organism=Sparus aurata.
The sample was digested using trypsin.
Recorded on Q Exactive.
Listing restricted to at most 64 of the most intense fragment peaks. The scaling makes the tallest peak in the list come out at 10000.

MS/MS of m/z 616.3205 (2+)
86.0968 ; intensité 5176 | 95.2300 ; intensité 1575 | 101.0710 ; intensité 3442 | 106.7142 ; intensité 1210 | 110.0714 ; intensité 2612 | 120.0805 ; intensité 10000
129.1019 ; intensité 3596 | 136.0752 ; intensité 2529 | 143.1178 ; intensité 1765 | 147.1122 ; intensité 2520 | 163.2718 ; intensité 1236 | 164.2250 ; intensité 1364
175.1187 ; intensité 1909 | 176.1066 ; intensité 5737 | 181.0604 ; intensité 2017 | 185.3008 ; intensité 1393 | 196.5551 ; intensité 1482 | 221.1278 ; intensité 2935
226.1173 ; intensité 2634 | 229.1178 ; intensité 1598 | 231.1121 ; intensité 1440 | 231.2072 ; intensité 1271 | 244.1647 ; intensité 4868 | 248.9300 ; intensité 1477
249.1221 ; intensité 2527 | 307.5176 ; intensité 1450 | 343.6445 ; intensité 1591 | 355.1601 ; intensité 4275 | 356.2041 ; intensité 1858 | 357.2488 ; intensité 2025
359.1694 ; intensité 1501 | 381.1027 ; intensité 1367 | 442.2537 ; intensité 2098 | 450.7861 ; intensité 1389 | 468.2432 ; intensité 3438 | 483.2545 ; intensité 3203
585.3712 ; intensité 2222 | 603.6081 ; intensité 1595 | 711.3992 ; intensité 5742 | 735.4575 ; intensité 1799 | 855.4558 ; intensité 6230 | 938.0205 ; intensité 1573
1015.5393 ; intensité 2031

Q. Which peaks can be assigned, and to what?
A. immonium L/I at 86.0968; immonium Q at 101.0710; immonium F at 120.0805; y1-H2O+ at 129.1019; y1+ at 147.1122; a2+ at 221.1278; PQ internal at 226.1173; b2-H2O+ at 231.1121; y2+ at 244.1647; b2+ at 249.1221; PQE internal at 355.1601; y6++ at 356.2041; y3+ at 357.2488; b3-H2O+ at 359.1694; PQEL internal at 468.2432; y9-H2O++ at 483.2545; y6+ at 711.3992; y8+ at 855.4558

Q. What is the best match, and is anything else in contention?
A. FTQGSPQELPK
P(correct): 0.99

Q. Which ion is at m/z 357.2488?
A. m/z 357.2488 is assigned as y3+, that is, the last 3 residues (LPK), charge 1+.

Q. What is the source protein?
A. Potassium channel tetramerisation domain containing 12.2 (A0A671TKR9), residues 53 to 63.

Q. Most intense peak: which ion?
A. Peak m/z 120.0805 -> immonium F: the immonium ion of phenylalanine.

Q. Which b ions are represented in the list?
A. b2.